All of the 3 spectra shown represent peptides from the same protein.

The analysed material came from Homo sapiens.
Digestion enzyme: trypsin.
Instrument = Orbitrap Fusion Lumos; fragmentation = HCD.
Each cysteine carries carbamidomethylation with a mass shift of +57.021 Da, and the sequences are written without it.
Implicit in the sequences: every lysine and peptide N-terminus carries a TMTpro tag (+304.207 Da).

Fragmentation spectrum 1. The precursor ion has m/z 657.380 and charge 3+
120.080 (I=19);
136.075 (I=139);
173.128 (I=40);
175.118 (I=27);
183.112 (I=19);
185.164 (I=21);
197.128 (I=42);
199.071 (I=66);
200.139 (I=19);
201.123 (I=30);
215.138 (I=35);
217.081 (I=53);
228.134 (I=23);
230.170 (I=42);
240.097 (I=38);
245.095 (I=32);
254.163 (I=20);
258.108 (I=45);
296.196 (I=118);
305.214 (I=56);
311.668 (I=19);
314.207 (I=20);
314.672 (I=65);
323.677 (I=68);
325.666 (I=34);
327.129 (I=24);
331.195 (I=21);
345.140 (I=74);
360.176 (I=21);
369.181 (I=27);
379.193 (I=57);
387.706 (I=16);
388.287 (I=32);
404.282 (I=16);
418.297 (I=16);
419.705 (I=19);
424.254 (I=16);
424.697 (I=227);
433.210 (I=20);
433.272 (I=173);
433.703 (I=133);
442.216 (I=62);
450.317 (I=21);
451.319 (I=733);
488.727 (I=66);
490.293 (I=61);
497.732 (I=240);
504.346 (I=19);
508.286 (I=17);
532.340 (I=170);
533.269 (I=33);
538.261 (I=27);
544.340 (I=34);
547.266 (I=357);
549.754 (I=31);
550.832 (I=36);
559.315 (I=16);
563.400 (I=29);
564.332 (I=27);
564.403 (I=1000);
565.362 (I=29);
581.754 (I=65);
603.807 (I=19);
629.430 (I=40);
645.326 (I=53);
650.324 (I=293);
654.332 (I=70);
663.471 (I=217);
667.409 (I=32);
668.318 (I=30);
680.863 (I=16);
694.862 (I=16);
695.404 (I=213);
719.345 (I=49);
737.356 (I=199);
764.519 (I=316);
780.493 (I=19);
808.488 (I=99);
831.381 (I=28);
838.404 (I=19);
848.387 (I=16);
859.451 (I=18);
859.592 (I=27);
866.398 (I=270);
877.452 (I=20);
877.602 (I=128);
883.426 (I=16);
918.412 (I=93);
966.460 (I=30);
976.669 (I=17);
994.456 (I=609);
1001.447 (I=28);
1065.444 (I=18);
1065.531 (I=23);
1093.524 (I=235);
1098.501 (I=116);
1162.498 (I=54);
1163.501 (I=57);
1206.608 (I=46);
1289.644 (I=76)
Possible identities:
1. QGCSEQVLTVLK (99%)
Fragment annotation:
451.319 → y1
564.403 → y2
663.471 → y3
764.519 → y4
877.602 → y5
976.669 → y6
433.272 → b1
490.293 → b2
650.324 → b3
737.356 → b4
866.398 → b5
994.456 → b6
1093.524 → b7
1206.608 → b8
859.592 → y5-H2O
719.345 → b4-H2O
848.387 → b5-H2O
1289.644 → b9-H2O
838.404 → a5
966.460 → a6
1065.531 → a7
173.128 → internal TV-CO
183.112 → internal TV-H2O
197.128 → internal LT-H2O
199.071 → internal SE-H2O
200.139 → internal QV-CO
201.123 → internal TV
215.138 → internal LT
217.081 → internal SE
228.134 → internal QV
240.097 → internal EQ-H2O
258.108 → internal EQ
296.196 → internal VLT-H2O
314.207 → internal VLT
327.129 → internal SEQ-H2O
345.140 → internal SEQ
305.214 → cleaved tag

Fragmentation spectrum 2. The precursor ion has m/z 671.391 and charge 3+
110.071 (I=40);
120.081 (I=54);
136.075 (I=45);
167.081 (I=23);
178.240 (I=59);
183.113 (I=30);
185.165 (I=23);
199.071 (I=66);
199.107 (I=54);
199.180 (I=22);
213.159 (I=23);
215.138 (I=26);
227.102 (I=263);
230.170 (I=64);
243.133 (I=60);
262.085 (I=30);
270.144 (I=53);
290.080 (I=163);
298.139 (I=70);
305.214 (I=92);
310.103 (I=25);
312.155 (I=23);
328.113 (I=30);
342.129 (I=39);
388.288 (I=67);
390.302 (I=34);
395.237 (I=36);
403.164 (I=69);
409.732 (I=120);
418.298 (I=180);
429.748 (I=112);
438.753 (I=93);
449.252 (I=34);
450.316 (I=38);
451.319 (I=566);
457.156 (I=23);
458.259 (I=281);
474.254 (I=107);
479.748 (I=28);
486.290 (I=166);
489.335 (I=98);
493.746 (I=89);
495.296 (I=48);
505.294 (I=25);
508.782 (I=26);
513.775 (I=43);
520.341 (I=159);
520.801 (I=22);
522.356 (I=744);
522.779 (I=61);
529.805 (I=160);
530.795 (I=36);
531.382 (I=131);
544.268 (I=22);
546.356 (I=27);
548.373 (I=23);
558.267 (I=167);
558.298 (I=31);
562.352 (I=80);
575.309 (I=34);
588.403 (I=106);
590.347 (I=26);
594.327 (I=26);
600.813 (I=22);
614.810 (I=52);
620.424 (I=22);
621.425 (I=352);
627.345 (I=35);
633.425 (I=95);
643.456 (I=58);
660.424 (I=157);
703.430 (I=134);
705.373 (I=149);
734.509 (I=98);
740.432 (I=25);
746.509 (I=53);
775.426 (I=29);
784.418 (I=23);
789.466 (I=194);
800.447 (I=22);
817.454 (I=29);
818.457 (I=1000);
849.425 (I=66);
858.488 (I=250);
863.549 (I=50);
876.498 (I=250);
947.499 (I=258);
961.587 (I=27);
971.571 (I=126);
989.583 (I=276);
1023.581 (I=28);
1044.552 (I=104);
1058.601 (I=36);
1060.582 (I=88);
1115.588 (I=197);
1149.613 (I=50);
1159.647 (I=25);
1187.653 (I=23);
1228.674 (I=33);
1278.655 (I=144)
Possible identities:
1. ILEESLCELVAK (99%)
Fragment annotation:
451.319 → y1
522.356 → y2
621.425 → y3
734.509 → y4
863.549 → y5
1023.581 → y6
418.298 → b1
531.382 → b2
660.424 → b3
789.466 → b4
876.498 → b5
989.583 → b6
1149.613 → b7
1278.655 → b8
858.488 → b5-H2O
971.571 → b6-H2O
390.302 → a1
961.587 → a6
403.164 → internal LCE
305.214 → cleaved tag

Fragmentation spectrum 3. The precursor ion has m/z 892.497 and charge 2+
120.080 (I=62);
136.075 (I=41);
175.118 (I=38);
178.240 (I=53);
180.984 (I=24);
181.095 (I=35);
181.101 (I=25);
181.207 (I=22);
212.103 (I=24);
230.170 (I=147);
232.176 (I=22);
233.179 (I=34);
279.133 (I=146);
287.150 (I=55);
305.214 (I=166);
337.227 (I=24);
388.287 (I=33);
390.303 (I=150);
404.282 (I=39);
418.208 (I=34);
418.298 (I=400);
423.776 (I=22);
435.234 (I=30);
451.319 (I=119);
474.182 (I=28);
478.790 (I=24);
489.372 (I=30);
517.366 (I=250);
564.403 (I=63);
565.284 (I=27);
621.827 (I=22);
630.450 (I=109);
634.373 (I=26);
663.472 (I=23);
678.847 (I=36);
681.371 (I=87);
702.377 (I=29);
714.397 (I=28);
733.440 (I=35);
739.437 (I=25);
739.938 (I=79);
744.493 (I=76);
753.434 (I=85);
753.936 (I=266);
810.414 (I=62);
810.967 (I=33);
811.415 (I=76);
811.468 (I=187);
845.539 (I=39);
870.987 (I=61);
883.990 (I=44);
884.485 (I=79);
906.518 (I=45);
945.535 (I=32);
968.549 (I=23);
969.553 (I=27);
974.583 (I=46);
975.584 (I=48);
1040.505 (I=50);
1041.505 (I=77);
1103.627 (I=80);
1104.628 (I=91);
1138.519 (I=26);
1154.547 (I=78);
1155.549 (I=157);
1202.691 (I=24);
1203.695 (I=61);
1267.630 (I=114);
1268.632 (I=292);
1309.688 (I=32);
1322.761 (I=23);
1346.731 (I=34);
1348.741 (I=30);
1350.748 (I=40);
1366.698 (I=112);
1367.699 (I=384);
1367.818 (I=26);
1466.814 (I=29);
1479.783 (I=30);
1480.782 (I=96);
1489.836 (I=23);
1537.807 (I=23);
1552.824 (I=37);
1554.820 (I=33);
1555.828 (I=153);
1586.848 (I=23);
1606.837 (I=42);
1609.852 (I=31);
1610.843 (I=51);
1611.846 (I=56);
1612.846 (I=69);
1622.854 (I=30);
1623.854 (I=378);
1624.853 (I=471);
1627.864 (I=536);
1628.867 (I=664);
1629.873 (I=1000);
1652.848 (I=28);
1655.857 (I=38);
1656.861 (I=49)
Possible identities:
1. LVINTEEVFRPY (99%)
Fragment annotation:
279.133 → y2
435.234 → y3
681.371 → y5
810.414 → y6
1040.505 → y8
1154.547 → y9
1267.630 → y10
1366.698 → y11
418.298 → b1
517.366 → b2
630.450 → b3
744.493 → b4
845.539 → b5
974.583 → b6
1103.627 → b7
1202.691 → b8
753.434 → b10++
418.208 → y3-NH3
390.303 → a1
489.372 → a2
883.990 → precursor-NH3++
474.182 → internal NTEE
120.080 → imm F
136.075 → imm Y
305.214 → cleaved tag
884.485 → precursor-NH3++ M+1
975.584 → b6 M+1
1104.628 → b7 M+1

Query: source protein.
DNA-dependent protein kinase catalytic subunit (PRKDC, P78527).